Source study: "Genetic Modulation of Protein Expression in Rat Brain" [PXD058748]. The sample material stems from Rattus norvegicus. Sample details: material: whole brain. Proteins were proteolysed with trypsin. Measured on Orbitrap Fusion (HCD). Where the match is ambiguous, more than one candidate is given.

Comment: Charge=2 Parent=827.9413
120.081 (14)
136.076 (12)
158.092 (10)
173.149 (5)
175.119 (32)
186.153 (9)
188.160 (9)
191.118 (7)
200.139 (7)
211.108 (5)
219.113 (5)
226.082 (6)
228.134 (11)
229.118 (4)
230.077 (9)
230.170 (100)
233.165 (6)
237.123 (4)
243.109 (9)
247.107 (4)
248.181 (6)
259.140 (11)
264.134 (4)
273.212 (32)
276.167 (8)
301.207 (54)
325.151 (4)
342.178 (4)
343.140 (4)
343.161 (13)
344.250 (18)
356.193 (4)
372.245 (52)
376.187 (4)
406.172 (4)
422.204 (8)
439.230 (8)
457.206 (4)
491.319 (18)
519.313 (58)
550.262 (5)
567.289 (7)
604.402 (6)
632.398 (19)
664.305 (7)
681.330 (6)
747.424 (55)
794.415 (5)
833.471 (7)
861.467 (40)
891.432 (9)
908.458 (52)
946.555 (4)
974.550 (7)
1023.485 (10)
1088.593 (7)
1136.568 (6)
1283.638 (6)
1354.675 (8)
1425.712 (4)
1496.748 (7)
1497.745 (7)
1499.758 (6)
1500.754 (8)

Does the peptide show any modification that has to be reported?
Yes. On the peptide: a TMT 6/10/11-plex tag on the N-terminus.

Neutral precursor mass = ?
Take the m/z, subtract 1.00728, multiply what remains by 2, and you get 1653.868 Da.

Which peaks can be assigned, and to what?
{"y1 +R": 175.119, "y2 +T": 276.167, "y3 +Y": 439.230, "y4 +Q": 567.289, "y5 +N": 681.330, "y6 +L": 794.415, "y7 +N": 908.458, "y8 +D": 1023.485, "y9 +I": 1136.568, "y10 +F": 1283.638, "y11 +A": 1354.675, "b1 +[+229.1629]-A": 301.207, "b2 +A": 372.245, "b3 +F": 519.313, "b4 +I": 632.398, "b5 +D": 747.424, "b6 +N": 861.467, "b7 +L": 974.550, "b8 +N": 1088.593, "y1-NH3": 158.092, "y2-NH3": 259.140, "y3-NH3": 422.204, "y4-NH3": 550.262, "y5-NH3": 664.305, "y7-NH3": 891.432, "a1": 273.212, "a2": 344.250, "a3": 491.319, "a4": 604.402, "a6": 833.471, "a7": 946.555, "internal AF-CO": 191.118, "internal NL-CO": 200.139, "internal AF": 219.113, "internal NL": 228.134, "internal ID": 229.118, "internal DN": 230.077, "internal NQ": 243.109, "internal NLN": 342.178, "internal IDN": 343.161, "internal LNQ": 356.193, "internal FID": 376.187, "internal NQY": 406.172, "internal DNLN": 457.206, "imm(F)": 120.081, "imm(Y)": 136.076, "cleaved tag": 230.170}

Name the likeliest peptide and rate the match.
[+229.1629]-AAFIDNLNQYTR
ID confidence: 99%
Also possible: none close